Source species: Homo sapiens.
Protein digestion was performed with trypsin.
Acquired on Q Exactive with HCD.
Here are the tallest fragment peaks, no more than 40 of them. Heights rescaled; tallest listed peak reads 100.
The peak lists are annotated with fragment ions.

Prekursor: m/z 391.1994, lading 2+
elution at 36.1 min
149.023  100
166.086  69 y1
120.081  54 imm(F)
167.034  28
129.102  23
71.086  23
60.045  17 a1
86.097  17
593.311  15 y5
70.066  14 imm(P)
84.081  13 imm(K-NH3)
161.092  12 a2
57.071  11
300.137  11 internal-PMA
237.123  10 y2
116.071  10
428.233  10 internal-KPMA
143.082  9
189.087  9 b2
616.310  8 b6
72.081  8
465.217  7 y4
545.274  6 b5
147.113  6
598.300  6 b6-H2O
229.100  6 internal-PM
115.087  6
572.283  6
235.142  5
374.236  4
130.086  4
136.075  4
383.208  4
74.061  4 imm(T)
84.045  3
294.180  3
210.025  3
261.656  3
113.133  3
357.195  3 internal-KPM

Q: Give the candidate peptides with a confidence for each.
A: STKPMAF - 90%

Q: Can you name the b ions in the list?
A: b2, b5 and b6.

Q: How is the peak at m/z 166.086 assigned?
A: m/z 166.086 represents y1, namely the last residue (F), charge 1+.

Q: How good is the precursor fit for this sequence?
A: +0.3 ppm, based on a calculated m/z of 391.1993.

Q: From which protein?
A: Zinc finger protein 337 (ZNF337, Q9Y3M9), residues 126 to 132.